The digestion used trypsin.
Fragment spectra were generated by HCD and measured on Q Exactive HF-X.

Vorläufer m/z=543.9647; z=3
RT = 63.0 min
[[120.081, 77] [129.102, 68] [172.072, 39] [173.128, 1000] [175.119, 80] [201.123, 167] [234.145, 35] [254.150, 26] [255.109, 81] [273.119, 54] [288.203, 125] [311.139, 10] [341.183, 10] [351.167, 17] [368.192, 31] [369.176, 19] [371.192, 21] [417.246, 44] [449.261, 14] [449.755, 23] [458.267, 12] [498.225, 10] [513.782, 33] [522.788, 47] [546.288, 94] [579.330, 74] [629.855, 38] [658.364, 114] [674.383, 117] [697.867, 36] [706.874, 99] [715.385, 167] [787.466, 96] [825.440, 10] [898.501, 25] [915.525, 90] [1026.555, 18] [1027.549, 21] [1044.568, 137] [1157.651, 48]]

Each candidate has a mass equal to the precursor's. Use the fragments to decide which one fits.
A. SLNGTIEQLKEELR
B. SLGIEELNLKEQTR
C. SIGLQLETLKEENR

SLNGTIEQLKEELR (A).

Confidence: almost certain, 99%
Peak annotations: 172.07 is internal NG; 173.13 is a2; 175.12 is y1; 201.12 is b2; 255.11 is internal NGT-H2O; 273.12 is internal NGT; 288.20 is y2; 371.19 is internal IEQ; 417.25 is y3; 449.26 is y7-H2O(2+); 449.76 is y7-NH3(2+); 458.27 is y7(2+); 513.78 is y8-H2O(2+); 522.79 is y8(2+); 546.29 is y4; 579.33 is y9(2+); 629.86 is y10(2+); 658.36 is y11(2+); 674.38 is y5; 706.87 is y12-NH3(2+); 715.39 is y12(2+); 787.47 is y6; 898.50 is y7-NH3; 915.53 is y7; 1026.56 is y8-H2O; 1027.55 is y8-NH3; 1044.57 is y8; 1157.65 is y9